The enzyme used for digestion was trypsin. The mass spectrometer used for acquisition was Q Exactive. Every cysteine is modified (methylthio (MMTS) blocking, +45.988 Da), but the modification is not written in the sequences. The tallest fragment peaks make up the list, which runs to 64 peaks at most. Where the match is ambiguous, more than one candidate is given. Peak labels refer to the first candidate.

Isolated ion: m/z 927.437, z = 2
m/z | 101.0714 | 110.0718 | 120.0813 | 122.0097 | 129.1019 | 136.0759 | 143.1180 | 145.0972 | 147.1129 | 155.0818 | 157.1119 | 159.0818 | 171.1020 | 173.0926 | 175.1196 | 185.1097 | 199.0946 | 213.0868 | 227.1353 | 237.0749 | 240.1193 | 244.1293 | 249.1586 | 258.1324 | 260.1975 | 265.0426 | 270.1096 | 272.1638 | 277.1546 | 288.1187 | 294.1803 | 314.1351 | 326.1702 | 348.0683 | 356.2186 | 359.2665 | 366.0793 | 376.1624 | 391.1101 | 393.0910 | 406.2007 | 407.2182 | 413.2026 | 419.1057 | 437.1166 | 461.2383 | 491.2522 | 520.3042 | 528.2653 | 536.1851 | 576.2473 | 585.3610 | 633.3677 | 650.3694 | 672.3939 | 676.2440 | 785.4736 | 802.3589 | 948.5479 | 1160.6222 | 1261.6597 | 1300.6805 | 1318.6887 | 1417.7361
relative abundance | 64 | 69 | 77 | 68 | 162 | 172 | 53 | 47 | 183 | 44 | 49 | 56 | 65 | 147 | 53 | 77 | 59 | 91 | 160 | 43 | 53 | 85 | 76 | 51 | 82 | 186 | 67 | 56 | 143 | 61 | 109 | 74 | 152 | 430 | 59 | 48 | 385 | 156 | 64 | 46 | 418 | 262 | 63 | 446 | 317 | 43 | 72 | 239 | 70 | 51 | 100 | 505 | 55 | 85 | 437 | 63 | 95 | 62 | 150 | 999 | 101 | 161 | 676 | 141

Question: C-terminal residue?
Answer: That is lysine (K).

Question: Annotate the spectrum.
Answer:
1160.62 y_10
1318.69 y_12
585.36 y_5
419.11 b_4-H2O
672.39 y_6
348.07 b_3-H2O
366.08 b_3
437.12 b_4
147.11 y_1
136.08 Imm-Y
129.10 y_1-H2O
1300.68 y_12-H2O
326.17 internal PEV
948.55 y_8
173.09 internal TA
277.15 internal YI
1261.66 y_11
785.47 y_7
213.09 internal PD
260.20 y_2
249.16 internal YI-CO
314.14 internal TPD
122.01 a_1
270.11 internal DTA-H2O
676.24 b_7-H2O
413.20 internal SPEV
288.12 internal DTA
536.19 b_5
359.27 y_3
145.10 internal TA-CO
155.08 internal TA-H2O
461.24 internal YISP

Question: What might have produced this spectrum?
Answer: CDTAVGTPDYISPEVLK 0.99

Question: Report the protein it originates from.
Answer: Rho-associated protein kinase 2 (ROCK2, A0A8V0XE48), residues 253 to 269; it is shared, with other genes numbering 3.

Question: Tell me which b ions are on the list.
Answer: b3, b4 and b5.

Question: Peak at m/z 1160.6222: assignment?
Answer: The peak at m/z 1160.6222 is y_10: the last 10 residues (PDYISPEVLK), charge 1+.

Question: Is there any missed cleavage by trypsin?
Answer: Zero missed sites.